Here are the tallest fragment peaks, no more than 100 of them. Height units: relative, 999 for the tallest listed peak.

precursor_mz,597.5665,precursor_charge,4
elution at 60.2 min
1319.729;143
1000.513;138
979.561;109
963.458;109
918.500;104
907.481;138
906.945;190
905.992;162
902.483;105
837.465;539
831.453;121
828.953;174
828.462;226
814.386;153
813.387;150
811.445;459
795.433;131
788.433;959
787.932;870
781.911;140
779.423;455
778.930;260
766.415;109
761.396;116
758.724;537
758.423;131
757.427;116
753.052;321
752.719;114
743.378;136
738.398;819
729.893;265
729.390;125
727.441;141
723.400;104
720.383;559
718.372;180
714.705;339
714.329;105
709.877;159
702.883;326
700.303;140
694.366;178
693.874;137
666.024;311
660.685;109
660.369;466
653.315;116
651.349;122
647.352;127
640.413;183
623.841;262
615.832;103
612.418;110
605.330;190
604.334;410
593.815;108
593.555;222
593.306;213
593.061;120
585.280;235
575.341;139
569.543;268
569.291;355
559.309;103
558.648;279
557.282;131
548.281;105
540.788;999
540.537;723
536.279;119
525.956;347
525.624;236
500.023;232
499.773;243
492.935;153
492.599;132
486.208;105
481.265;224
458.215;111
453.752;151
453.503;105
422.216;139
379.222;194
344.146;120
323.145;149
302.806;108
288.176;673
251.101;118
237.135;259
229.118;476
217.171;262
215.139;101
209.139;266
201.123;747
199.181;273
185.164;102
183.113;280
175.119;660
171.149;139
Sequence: LDYGQHVVAGTPGRVFDMIRR 99%
PTMs: none; Theoretical neutral mass: 2386.2328 Da; Error: +1.7 ppm; Intensity explained: 67%; Cleavages seen: 11 of 20; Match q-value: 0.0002; Measured neutral mass: 2386.237 Da
Peak identities:
y1 +R: 175.119
y4 +MIR: 575.341
y4^2: 288.176
y10^2: 623.841
y12^2 +GT: 702.883
y13^2 +A: 738.398
y13^3: 492.599
y14^2 +V: 787.932
y14^3: 525.624
y15^2 +V: 837.465
y15^3: 558.648
y16^2 +H: 905.992
y16^3: 604.334
y18^3 +GQ: 666.024
y18^4: 499.773
y19^3 +Y: 720.383
y19^4: 540.537
y20^3 +D: 758.724
y20^4: 569.291
b2 +LD: 229.118
b6: 714.329
b7 +V: 813.387
b17^2: 906.945
y7-H2O: 918.500
y12-H2O^2: 693.874
y12-NH3^2: 694.366
y13-H2O^2: 729.390
y13-NH3^2: 729.893
y14-H2O^2: 778.930
y14-NH3^2: 779.423
y15-H2O^2: 828.462
y15-NH3^2: 828.953
b18-H2O^2: 963.458
a2: 201.123
precursor-H2O^4: 593.061
precursor-NH3^4: 593.306
internal-HV-CO: 209.139
internal-HV: 237.135
internal-GQH: 323.145
internal-GQHV: 422.216
internal-YGQH: 486.208
y13^3 13C: 492.935
y18^4 13C: 500.023
y14^3 13C: 525.956
y19^4 13C: 540.788
y20^4 13C: 569.543
precursor-NH3^4 13C: 593.555
y14^2 13C: 788.433
b7 13C: 814.386

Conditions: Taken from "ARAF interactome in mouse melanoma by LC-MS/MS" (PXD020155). In terms of species, the sample is from Mus musculus. Enzymatic digestion was performed using trypsin. Instrument used: Q Exactive HF-X. Fragmentation used: HCD.